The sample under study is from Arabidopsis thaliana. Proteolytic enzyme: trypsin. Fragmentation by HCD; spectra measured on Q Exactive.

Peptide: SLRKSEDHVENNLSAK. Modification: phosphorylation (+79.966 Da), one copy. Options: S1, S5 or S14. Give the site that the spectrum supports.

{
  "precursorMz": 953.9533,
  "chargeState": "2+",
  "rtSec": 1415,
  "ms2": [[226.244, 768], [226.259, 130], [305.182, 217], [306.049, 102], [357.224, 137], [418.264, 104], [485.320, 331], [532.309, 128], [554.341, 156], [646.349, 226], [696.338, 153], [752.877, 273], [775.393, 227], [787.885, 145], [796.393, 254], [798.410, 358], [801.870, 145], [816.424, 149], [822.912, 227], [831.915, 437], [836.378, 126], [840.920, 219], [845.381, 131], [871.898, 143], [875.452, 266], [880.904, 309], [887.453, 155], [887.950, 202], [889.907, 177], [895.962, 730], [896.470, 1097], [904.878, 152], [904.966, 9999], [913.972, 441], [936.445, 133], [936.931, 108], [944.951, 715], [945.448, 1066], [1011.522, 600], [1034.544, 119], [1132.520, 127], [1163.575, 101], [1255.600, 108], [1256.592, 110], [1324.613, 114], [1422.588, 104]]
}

The ion evidence from b3 at 357.224, b4 at 485.320 and y12 at 1422.588 matches a modified S5 and not a modification on S1. When tested against y6 at 646.349, y7 at 775.393 and y9 at 1011.522, the placement at S5 holds and the placement at S14 does not. The site is S5, that is, SLRKS(ph)EDHVENNLSAK.

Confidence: almost certain, 99%
Labelled peaks: [(305.18, "y3"), (357.22, "b3"), (418.26, "y4"), (485.32, "b4"), (532.31, "y5"), (554.34, "b5-H3PO4"), (646.35, "y6"), (696.34, "b12-H3PO4^2"), (752.88, "b13-H3PO4^2"), (775.39, "y7"), (796.39, "b14-H3PO4^2"), (798.41, "b7-H3PO4"), (801.87, "b13^2"), (831.92, "b15-H3PO4^2"), (836.38, "b14-H2O^2"), (845.38, "b14^2"), (871.90, "b15-H2O^2"), (880.90, "b15^2"), (904.97, "precursor-H3PO4^2"), (944.95, "precursor-H2O^2"), (945.45, "precursor-NH3^2"), (1011.52, "y9"), (1034.54, "b9-H3PO4"), (1132.52, "b9"), (1163.58, "b10-H3PO4"), (1255.60, "y11"), (1324.61, "y12-H3PO4"), (1422.59, "y12")]